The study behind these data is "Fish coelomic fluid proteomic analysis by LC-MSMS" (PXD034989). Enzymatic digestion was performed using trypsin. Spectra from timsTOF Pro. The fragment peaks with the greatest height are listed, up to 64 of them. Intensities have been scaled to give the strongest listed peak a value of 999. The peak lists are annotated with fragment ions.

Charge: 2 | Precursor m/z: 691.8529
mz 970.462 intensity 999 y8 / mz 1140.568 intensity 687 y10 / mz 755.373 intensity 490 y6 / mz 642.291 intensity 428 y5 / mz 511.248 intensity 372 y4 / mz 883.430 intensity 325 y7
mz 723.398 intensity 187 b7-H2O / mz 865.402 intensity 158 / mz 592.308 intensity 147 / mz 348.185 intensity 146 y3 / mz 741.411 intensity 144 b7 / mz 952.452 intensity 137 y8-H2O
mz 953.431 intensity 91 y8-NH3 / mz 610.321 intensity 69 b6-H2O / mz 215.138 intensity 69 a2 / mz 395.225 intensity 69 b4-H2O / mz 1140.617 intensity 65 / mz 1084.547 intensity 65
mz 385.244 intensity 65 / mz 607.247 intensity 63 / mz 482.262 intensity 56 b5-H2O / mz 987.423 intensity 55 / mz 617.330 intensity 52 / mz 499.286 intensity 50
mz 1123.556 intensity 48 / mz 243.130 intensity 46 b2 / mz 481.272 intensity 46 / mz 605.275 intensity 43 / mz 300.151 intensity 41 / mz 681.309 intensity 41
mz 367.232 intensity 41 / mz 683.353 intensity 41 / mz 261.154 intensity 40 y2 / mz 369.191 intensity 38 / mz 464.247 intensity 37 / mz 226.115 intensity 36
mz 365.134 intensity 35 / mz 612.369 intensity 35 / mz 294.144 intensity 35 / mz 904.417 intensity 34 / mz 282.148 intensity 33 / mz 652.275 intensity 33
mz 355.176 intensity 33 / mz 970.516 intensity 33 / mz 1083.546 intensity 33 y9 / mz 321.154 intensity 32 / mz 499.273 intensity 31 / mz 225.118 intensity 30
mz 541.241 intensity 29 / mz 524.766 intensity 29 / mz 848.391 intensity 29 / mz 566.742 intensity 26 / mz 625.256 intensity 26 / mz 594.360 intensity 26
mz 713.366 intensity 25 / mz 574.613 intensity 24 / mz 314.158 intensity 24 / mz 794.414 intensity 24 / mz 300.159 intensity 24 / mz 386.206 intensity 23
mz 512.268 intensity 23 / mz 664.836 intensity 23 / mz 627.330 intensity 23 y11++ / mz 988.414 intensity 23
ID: EIGLSQLMYSNK 99%
Precursor mass error: +0.1 ppm
Bonds covered: 10 of 11